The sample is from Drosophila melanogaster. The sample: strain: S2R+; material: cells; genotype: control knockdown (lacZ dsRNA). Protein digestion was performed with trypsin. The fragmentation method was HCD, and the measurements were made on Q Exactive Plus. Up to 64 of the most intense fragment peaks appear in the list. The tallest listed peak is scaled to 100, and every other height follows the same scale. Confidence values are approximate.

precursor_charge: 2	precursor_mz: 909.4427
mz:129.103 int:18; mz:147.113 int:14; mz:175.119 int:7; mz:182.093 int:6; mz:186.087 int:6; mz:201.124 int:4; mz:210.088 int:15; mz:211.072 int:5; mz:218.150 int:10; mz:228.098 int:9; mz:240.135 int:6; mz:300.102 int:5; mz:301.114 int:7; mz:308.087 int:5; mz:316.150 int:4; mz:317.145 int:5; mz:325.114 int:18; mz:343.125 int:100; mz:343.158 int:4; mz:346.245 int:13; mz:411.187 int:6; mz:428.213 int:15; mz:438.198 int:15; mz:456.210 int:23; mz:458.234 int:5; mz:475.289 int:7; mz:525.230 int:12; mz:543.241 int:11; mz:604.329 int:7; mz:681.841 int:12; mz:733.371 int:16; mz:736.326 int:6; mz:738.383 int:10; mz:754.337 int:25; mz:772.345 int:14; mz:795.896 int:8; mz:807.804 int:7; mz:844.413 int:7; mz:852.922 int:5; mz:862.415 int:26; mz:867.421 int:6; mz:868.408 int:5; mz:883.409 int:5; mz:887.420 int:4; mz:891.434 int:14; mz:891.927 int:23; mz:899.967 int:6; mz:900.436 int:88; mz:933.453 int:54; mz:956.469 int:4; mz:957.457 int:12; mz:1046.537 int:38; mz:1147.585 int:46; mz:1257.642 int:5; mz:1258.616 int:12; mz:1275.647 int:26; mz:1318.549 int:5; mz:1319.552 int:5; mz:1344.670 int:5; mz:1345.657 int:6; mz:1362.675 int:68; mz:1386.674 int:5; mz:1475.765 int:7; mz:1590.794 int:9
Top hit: [Acetyl]-ANDLSQTLAEEEEKAK (prob. 0.55) or anything else (prob. 0.45)
Observed mass: 1816.871 Da
Peak assignments: y1 147.113; y2 218.150; y3 346.245; y4 475.289; y5 604.329; y6 733.371; y7 862.415; y8 933.453; y9 1046.537; y10 1147.585; y11 1275.647; y12 1362.675; y12++ 681.841; y13 1475.765; y13++ 738.383; y14 1590.794; y14++ 795.896; y15++ 852.922; b2 228.098; b3 343.125; b4 456.210; b5 543.241; b7 772.345; b9 956.469; y1-H2O 129.103; y2-NH3 201.124; y7-H2O 844.413; y11-H2O 1257.642; y11-NH3 1258.616; y12-H2O 1344.670; y12-NH3 1345.657; b2-H2O 210.088; b2-NH3 211.072; b3-H2O 325.114; b4-H2O 438.198; b5-H2O 525.230; b7-H2O 754.337; b8-H2O 867.421; b8-NH3 868.408; a4 428.213; prec-H2O++ 900.436; int. DLS 316.150; int. SQT 317.145